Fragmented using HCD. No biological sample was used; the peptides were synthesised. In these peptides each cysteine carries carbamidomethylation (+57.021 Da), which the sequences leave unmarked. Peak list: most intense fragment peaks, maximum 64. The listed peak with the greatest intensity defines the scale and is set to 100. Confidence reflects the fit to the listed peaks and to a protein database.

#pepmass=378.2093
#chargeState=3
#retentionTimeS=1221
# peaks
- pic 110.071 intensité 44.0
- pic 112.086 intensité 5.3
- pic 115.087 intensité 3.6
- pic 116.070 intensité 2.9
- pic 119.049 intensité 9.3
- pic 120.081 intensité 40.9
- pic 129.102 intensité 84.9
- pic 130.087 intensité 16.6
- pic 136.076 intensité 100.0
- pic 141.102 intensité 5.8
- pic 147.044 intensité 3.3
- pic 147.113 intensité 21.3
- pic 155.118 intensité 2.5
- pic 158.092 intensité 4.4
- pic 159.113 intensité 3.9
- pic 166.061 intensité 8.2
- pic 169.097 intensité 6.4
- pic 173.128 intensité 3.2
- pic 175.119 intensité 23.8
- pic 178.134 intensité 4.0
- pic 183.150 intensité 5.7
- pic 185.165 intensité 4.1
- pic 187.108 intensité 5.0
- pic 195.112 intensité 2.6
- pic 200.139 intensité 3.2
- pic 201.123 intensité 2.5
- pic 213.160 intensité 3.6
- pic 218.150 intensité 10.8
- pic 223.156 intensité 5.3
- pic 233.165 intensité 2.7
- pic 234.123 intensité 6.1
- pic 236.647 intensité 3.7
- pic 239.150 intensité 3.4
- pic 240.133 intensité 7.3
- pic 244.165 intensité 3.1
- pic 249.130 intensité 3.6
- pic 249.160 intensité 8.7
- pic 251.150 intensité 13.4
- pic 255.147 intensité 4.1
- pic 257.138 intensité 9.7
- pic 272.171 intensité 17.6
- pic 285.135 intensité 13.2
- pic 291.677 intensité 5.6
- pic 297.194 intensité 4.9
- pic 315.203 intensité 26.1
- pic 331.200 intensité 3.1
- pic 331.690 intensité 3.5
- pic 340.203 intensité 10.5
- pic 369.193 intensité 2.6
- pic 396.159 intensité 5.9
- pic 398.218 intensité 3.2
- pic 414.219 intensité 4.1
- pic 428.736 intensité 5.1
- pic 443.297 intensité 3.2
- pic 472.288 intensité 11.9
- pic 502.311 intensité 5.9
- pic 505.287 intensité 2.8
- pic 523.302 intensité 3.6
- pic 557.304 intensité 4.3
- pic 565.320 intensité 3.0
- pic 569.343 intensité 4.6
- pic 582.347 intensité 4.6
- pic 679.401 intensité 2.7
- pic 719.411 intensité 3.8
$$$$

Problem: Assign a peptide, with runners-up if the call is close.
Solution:
- YLHFEKPAK - almost certain

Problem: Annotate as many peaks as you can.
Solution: y1 = 147.113, y2 = 218.150, y3 = 315.203, y4 = 443.297, y6 = 719.411, y7++ = 428.736, y1-H2O = 129.102, y1-NH3 = 130.087, y2-H2O = 200.139, y2-NH3 = 201.123, y3-H2O = 297.194, a2 = 249.160, internal PA-CO = 141.102, internal PA = 169.097, internal LH-CO = 223.156, internal LH = 251.150, internal HF-CO = 257.138, internal HF = 285.135, internal LHF = 398.218, imm. H = 110.071, imm. F = 120.081, imm. Y = 136.076